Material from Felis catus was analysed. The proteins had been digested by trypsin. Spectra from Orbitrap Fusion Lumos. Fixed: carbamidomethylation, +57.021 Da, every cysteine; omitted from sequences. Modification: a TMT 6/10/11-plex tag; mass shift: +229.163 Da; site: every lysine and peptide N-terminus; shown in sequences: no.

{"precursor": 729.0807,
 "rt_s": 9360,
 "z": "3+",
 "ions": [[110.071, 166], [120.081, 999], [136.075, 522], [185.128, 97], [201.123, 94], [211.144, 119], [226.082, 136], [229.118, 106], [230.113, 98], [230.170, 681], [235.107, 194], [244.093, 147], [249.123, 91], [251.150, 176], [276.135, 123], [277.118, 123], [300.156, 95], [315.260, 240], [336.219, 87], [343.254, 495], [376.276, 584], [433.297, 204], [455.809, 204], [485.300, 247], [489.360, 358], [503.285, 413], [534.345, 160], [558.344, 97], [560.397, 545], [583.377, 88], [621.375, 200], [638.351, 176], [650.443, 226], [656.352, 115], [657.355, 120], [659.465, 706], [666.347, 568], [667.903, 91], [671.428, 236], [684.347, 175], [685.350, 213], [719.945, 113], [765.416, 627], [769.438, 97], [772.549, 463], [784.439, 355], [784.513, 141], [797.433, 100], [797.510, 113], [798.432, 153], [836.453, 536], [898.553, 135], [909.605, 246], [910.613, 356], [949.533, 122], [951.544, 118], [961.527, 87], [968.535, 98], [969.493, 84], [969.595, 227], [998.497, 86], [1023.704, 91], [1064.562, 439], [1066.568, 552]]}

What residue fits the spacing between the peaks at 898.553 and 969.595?
With a residue mass of 71.037, alanine (A) matches the gap of 71.042.

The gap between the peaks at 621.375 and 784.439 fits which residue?
The spacing comes out at 163.064. That corresponds to tyrosine (Y), residue mass 163.063.

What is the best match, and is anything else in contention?
LNTILNAMSTIYSTGK
How sure: 99%

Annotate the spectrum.
y1 +K (376.276), y2 +G (433.297), y3 +T (534.345), y4 +S (621.375), y5 +Y (784.439), b1 +L (343.254), b3 +NT (558.344), b4 +I (671.428), b5 +L (784.513), b6 +N (898.553), b7 +A (969.595), a1 (315.260), imm. Y (136.075), tag ion (230.170)

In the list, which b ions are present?
b1, b3, b4, b5, b6 and b7.

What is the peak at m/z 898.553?
The peak at m/z 898.553 is assigned to b6, which represents the first 6 residues (LNTILN), charge 1+.

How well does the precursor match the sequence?
m/z calculated: 729.0816. Resulting error: -1.2 ppm.